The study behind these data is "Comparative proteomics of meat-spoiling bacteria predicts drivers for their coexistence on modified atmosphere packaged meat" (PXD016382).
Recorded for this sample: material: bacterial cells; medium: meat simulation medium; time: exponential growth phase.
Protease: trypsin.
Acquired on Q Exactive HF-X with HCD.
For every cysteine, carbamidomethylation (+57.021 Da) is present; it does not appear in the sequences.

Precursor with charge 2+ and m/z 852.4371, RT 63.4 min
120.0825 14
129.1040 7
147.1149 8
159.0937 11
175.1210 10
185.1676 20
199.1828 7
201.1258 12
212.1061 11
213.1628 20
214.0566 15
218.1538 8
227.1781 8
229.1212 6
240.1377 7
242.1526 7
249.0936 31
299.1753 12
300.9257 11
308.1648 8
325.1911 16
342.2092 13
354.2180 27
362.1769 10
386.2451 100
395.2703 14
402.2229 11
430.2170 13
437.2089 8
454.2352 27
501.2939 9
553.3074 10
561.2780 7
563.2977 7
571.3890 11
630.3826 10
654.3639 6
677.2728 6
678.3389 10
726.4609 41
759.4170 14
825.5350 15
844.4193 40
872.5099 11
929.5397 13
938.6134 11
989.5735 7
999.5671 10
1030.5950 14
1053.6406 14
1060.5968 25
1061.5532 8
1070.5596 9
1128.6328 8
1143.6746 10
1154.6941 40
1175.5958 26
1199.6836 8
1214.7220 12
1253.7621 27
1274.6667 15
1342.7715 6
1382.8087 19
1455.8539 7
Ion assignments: 147.1149 (y(1) +K) | 218.1538 (y(2) +A) | 386.2451 (y(4) +PA) | 759.4170 (y(7) +EMI) | 872.5099 (y(8) +L) | 1175.5958 (y(11) +DGM) | 1274.6667 (y(12) +V) | 242.1526 (b(3) +AGL) | 299.1753 (b(4) +G) | 430.2170 (b(5) +M) | 129.1040 (y(1)-H2O) | 201.1258 (y(2)-NH3) | 402.2229 (a(5)) | 240.1377 (int(PAA))
Ranking:
#1 AGLGMVDGMLEMIPAAK | highly likely
PTMs: none
Mass error: +8.2 ppm
Bonds covered: 9 of 16
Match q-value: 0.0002
Protein's organism: Carnobacterium maltaromaticum